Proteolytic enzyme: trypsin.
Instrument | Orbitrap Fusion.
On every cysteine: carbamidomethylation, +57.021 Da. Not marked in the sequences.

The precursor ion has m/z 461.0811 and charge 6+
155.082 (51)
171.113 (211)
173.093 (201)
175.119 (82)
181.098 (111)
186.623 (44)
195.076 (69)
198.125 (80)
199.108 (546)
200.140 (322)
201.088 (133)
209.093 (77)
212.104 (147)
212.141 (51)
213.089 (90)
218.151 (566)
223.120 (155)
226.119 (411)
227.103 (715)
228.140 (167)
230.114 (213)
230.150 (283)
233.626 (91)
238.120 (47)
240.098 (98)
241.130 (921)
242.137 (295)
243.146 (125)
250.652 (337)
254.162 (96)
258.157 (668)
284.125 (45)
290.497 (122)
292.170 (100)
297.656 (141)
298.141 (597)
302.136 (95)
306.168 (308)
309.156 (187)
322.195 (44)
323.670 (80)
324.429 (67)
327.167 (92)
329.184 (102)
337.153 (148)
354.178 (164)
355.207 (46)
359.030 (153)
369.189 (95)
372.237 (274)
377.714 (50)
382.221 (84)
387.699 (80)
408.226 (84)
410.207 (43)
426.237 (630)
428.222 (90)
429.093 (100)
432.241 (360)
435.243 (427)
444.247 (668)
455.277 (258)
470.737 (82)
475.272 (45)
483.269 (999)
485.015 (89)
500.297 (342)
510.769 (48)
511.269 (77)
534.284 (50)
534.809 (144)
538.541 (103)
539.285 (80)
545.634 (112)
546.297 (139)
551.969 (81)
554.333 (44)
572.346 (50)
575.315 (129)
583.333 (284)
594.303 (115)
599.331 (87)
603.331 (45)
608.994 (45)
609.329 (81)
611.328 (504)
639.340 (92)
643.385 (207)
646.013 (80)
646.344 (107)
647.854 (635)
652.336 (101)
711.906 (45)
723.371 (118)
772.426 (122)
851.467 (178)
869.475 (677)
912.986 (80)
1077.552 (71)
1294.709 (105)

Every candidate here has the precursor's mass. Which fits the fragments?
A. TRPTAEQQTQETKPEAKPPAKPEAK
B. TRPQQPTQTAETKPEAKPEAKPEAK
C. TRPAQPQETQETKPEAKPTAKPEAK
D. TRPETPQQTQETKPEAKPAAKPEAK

B, peptide TRPQQPTQTAETKPEAKPEAKPEAK. The b and y ion matches total 8 for A, 24 for B, 7 for C and 7 for D.

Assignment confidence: 99%
Peak labels:
mz,ion
483.269,b4
241.130,b2-NH3
227.103,int PE
869.475,y8
444.247,y4
258.157,b2
647.854,y12 2+
426.237,y4-H2O
298.141,int PEA
218.151,y2
199.108,int PT
611.328,b5
435.243,y8 2+
226.119,int PQ
432.241,y12 3+
200.140,y2-H2O
306.168,b5 2+
242.137,b4 2+
583.333,a5
230.150,int TK
455.277,a4
230.114,int TQ
171.113,int PT-CO
643.385,y6
173.093,int TA
309.156,int QPT-H2O
851.467,y8-H2O
354.178,int PQQ
212.104,int TQ-H2O
534.809,y10 2+
297.656,b5-NH3 2+
201.088,int AE
575.315,y16 3+
772.426,y7
290.497,y8 3+
594.303,b5-NH3
181.098,int PT-H2O
1294.709,y12
329.184,y3-H2O
652.336,int PEAKPE
254.162,int RP
302.136,int TAE
327.167,int QPT
639.340,y12-NH3 2+
233.626,b4-NH3 2+
599.331,y11 2+
382.221,int RPQ
609.329,y17 3+ isotope
198.125,int PQ-CO
912.986,y17 2+
209.093,int PE-H2O
212.141,int TK-H2O
155.082,int TA-H2O
377.714,y7-H2O 2+
572.346,y5
510.769,b9-H2O 2+
355.207,b3
608.994,y17 3+
284.125,int TAE-H2O
711.906,y13 2+
322.195,y6 2+
554.333,y5-H2O